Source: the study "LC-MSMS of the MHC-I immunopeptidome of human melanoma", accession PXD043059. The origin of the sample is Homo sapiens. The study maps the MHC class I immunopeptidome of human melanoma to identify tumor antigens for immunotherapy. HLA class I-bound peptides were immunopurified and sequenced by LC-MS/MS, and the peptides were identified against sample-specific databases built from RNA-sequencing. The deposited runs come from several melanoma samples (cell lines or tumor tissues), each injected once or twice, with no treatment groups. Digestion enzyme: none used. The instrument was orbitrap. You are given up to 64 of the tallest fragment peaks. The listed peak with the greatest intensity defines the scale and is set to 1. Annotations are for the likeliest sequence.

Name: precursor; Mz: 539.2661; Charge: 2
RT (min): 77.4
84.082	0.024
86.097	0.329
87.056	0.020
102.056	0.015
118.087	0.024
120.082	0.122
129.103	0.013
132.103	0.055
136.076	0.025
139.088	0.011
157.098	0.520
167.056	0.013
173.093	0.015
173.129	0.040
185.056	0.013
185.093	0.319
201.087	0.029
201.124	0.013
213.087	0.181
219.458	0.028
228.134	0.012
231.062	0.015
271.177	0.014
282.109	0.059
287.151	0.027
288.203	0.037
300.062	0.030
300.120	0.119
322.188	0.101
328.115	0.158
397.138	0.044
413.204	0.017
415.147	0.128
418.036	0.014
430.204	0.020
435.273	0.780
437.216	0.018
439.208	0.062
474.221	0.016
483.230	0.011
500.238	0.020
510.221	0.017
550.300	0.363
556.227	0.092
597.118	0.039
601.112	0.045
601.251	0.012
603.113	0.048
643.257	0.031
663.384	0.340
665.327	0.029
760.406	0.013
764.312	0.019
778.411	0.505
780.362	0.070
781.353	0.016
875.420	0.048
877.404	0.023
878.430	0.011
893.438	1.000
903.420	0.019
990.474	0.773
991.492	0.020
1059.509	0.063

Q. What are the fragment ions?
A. 86.097 (imm L/I); 120.082 (imm F); 132.103 (y1); 157.098 (a2); 185.093 (b2); 213.087 (internal PD); 231.062 (internal DD); 271.177 (y2-NH3); 282.109 (b3-H2O); 288.203 (y2); 300.120 (b3); 328.115 (internal PDD); 397.138 (b4-H2O); 415.147 (b4); 435.273 (y3); 510.221 (b5-H2O); 550.300 (y4); 556.227 (internal PDDLD); 643.257 (b6); 663.384 (y5); 760.406 (y6-H2O); 778.411 (y6); 875.420 (y7-H2O); 893.438 (y7)

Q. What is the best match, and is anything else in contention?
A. SPDDLDFRL
Conf.: 99%

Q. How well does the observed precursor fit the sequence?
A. The mass error is +3.5 ppm, as the calculated m/z is 539.2642.

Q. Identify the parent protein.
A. Protein diaphanous homolog 3 (DIAPH3, Q9NSV4), residues 351 to 359.